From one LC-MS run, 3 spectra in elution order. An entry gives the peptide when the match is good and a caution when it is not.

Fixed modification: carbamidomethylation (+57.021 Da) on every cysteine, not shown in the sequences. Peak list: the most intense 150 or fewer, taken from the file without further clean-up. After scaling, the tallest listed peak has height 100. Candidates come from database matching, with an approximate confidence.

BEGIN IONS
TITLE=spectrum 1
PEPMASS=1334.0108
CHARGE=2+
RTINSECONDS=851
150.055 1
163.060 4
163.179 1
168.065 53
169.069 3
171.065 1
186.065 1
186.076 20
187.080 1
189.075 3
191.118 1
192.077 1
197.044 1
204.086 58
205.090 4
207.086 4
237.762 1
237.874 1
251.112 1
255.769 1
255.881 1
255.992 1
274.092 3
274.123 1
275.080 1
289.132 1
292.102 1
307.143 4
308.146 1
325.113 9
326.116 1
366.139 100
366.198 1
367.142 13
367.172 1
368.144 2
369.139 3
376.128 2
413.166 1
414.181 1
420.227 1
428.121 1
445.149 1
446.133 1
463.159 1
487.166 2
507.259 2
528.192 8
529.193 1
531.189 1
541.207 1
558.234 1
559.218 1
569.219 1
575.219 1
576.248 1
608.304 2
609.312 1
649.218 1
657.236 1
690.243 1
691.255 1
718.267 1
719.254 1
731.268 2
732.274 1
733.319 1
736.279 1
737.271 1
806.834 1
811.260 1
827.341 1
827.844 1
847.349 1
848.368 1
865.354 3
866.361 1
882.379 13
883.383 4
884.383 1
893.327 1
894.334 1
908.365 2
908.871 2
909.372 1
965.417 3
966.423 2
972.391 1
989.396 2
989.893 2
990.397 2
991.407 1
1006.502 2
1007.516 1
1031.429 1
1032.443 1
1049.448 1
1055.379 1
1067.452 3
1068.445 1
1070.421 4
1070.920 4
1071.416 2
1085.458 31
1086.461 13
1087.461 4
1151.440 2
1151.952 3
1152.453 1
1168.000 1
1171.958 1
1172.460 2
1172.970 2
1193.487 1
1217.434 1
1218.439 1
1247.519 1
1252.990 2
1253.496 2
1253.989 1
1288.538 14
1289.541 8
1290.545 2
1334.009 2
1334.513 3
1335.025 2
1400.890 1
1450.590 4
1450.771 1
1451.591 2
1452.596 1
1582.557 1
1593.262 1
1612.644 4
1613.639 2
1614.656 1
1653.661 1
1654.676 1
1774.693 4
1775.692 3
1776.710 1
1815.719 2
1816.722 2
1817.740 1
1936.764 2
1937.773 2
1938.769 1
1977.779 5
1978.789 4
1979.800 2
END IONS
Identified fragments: y(2) (307.143); y(3) (420.227); y(4) (507.259); y(5) (608.304); b(2) (275.080); b(3) (376.128); y(2)-H2O (289.132); b(5)-H2O (558.234); ox HexNAc-2H2O (168.065); ox HexNAc-H2O (186.076); ox HexNAc (204.086); ox HexHexNAc (366.139); ox Hex2HexNAc (528.192); Y0 (882.379); Y1 (1085.458); Y2 (1288.538); Y3 (1450.590); Y4 (1612.644); Y5 (1774.693); parent²⁺ (1334.009); internal LC (274.123); ox HexNAc-2H2O isotope (169.069); ox HexNAc-H2O isotope (187.080); ox HexNAc isotope (205.090); y(2) isotope (308.146); ox HexHexNAc isotope (367.142); ox HexHexNAc 2nd isotope (368.144); ox Hex2HexNAc isotope (529.193); y(5) isotope (609.312); Y0 isotope (883.383); Y0 2nd isotope (884.383); Y1 isotope (1086.461); Y1 2nd isotope (1087.461); Y2 isotope (1289.541); Y2 2nd isotope (1290.545); parent²⁺ isotope (1334.513); parent²⁺ 2nd isotope (1335.025); Y3 isotope (1451.591); Y3 2nd isotope (1452.596); Y4 isotope (1613.639); Y5 isotope (1775.692); Y5 2nd isotope (1776.710)
Best match: CNTSLCK carrying about 1785 Da of N-glycan of unsettled composition
Match probability: 90%
Could also be: none found

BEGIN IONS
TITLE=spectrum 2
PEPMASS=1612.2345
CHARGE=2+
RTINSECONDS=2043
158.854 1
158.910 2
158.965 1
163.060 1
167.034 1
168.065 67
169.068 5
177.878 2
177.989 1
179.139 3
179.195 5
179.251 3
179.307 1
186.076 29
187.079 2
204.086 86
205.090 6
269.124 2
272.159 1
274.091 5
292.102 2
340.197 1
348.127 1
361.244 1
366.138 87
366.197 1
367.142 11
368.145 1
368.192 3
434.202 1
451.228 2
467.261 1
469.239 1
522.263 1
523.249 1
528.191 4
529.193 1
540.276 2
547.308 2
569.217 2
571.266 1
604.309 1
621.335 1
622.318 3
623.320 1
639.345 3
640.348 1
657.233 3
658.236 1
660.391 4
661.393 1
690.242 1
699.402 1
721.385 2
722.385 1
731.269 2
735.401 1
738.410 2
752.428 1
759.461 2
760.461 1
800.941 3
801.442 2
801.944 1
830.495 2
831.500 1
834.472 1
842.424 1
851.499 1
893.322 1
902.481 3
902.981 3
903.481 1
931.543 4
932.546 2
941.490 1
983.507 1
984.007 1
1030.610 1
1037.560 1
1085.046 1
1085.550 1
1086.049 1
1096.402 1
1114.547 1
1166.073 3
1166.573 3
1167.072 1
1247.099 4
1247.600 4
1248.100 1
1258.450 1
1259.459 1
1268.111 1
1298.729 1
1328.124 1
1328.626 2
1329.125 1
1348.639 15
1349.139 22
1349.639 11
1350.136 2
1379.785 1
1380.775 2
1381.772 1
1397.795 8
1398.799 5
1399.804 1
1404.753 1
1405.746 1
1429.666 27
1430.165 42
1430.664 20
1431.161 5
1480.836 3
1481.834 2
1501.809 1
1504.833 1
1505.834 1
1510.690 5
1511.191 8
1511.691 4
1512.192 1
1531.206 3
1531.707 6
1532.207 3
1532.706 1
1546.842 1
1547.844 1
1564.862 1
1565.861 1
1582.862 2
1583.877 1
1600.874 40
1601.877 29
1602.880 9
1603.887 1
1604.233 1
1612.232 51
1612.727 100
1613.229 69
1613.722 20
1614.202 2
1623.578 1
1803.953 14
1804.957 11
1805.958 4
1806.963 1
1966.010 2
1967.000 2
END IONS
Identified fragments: y(3) (361.244); y(5) (547.308); y(6) (660.391); y(7) (759.461); y(8) (830.495); y(9) (931.543); b(4) (368.192); b(5) (467.261); b(7) (639.345); b(8) (738.410); b(9) (851.499); b(7)-H2O (621.335); b(7)-NH3 (622.318); b(8)-NH3 (721.385); b(9)-NH3 (834.472); a(4) (340.197); ox HexNAc-2H2O (168.065); ox HexNAc-H2O (186.076); ox HexNAc (204.086); ox HexHexNAc (366.138); ox Hex2HexNAc (528.191); Y1²⁺ (800.941); Y2²⁺ (902.481); Y3²⁺ (983.507); Y0 (1397.795); Y1 (1600.874); Y2 (1803.953); Y3 (1966.010); parent²⁺ (1612.232); internal PGN (269.124); internal VTA (272.159); internal PGNVT (469.239); internal PGNVTA (540.276); ox HexNAc-2H2O isotope (169.068); ox HexNAc-H2O isotope (187.079); ox HexNAc isotope (205.090); ox HexHexNAc isotope (367.142); ox HexHexNAc 2nd isotope (368.145); ox Hex2HexNAc isotope (529.193); b(7)-NH3 isotope (623.320); b(7) isotope (640.348); y(6) isotope (661.393); b(8)-NH3 isotope (722.385); y(7) isotope (760.461); Y1²⁺ isotope (801.442); Y1²⁺ 2nd isotope (801.944); y(8) isotope (831.500); Y2²⁺ isotope (902.981); Y2²⁺ 2nd isotope (903.481); y(9) isotope (932.546); Y3²⁺ isotope (984.007); Y0 isotope (1398.799); Y0 2nd isotope (1399.804); Y1 isotope (1601.877); Y1 2nd isotope (1602.880); Y1 3rd isotope (1603.887); parent²⁺ isotope (1612.727); parent²⁺ 2nd isotope (1613.229); parent²⁺ 3rd isotope (1613.722); Y2 isotope (1804.957); Y2 2nd isotope (1805.958); Y2 3rd isotope (1806.963); Y3 isotope (1967.000)
Best match: VPGNVTAVLGETLK, glycosylated (about 1826 Da of glycan, composition uncertain)
Match probability: 90%
Could also be: none found

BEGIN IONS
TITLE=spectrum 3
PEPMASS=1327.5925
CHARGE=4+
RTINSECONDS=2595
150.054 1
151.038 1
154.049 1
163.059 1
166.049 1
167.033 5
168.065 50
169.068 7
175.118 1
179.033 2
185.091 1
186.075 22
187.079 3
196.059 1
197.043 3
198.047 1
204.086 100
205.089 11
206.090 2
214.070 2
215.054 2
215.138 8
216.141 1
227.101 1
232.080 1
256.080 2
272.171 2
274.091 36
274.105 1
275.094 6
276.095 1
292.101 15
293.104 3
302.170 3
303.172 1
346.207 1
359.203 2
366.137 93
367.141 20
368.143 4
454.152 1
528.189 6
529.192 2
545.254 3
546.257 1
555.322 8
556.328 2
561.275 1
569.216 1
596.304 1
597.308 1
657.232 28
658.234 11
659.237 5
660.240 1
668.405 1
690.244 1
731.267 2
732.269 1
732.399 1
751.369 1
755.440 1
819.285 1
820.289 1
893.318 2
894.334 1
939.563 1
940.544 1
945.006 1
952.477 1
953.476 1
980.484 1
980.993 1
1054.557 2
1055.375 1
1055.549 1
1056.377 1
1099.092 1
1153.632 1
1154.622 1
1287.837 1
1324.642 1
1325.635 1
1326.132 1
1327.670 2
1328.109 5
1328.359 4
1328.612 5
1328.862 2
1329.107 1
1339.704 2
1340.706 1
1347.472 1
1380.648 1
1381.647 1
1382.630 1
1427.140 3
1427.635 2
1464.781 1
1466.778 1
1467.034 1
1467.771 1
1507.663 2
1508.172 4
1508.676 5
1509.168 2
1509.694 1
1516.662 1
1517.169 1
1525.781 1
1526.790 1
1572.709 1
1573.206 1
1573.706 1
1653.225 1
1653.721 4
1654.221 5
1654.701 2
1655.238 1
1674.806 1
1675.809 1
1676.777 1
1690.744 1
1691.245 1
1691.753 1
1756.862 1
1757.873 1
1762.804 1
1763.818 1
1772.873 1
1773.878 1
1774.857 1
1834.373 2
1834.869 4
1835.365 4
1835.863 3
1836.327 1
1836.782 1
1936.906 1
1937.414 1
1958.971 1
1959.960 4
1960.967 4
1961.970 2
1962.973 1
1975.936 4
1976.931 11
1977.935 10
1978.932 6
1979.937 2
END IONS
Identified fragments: no ion series assigned
Best match: no confident match

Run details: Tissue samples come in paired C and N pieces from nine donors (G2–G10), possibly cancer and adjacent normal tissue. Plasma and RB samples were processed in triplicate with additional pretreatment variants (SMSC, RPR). Protease for the digest: trypsin. Peptide fragmentation: HCD.